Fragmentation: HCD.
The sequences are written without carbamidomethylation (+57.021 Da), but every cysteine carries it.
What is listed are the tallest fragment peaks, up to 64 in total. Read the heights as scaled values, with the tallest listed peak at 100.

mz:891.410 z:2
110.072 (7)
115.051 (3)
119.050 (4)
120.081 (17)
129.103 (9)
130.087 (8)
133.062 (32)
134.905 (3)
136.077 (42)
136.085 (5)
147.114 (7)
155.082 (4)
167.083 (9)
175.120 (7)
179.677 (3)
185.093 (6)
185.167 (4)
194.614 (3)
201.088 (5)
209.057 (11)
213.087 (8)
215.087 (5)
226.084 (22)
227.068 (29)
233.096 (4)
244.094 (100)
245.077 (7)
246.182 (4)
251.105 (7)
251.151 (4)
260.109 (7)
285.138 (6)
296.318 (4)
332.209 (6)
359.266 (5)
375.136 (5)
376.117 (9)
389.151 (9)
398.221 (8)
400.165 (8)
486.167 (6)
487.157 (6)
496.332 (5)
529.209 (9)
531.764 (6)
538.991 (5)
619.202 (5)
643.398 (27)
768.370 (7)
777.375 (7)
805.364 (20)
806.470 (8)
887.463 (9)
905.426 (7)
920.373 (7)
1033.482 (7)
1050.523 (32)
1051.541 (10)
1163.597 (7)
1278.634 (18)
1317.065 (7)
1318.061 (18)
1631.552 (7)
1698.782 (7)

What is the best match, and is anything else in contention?
DQMEDLYEDFHIVK, 0.99

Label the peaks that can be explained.
110.072 -> imm. H, 120.081 -> imm. F, 129.103 -> y1-H2O, 130.087 -> y1-NH3, 136.077 -> imm. Y, 147.114 -> y1, 226.084 -> b2-H2O, 227.068 -> b2-NH3, 244.094 -> b2, 245.077 -> int ED, 246.182 -> y2, 251.151 -> int HI, 260.109 -> int QM, 285.138 -> int FH, 359.266 -> y3, 375.136 -> b3, 376.117 -> int MED, 389.151 -> int QME, 398.221 -> int FHI, 400.165 -> int DFH, 486.167 -> b4-H2O, 487.157 -> b4-NH3, 496.332 -> y4, 529.209 -> int EDFH, 619.202 -> b5, 643.398 -> y5, 887.463 -> y7, 1033.482 -> y8-NH3, 1050.523 -> y8, 1163.597 -> y9, 1278.634 -> y10

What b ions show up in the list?
b2, b3 and b5.

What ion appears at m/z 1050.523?
m/z 1050.523 corresponds to y8, i.e. the last 8 residues (YEDFHIVK), charge 1+.

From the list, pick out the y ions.
y1, y2, y3, y4, y5, y7, y8, y9 and y10.

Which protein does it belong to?
ATPase GET3 (GET3, O43681), residues 304 to 317.